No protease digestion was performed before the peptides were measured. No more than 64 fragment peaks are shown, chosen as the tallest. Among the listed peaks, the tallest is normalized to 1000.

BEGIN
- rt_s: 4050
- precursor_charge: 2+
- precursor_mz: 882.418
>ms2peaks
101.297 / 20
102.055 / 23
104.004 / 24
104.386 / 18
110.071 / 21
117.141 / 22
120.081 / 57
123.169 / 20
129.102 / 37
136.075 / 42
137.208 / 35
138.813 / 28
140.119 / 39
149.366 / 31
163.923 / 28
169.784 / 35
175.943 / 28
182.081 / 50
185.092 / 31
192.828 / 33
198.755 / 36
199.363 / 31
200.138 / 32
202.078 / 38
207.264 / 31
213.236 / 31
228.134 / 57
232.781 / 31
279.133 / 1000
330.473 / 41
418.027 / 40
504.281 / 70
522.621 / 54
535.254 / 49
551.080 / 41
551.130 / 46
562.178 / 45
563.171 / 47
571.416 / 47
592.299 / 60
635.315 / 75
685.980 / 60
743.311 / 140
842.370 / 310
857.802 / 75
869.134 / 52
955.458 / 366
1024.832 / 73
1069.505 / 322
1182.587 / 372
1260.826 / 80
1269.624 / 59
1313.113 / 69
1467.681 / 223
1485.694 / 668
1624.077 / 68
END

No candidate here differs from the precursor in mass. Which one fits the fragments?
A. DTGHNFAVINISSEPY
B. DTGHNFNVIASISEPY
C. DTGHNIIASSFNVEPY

A, sequence DTGHNFAVINISSEPY. Counting the matched b and y ions gives 11 for A, 7 for B and 3 for C.

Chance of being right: 99%
Peak annotations:
- y1+, 182.081
- y2+, 279.133
- b7+, 743.311
- b8+, 842.370
- b9+, 955.458
- b10+, 1069.505
- b10++, 535.254
- b11+, 1182.587
- b12+, 1269.624
- b12++, 635.315
- b14+, 1485.694
- b14-H2O+, 1467.681
- IN-CO internal, 200.138
- IN internal, 228.134
- imm. E, 102.055
- imm. H, 110.071
- imm. F, 120.081
- imm. Y, 136.075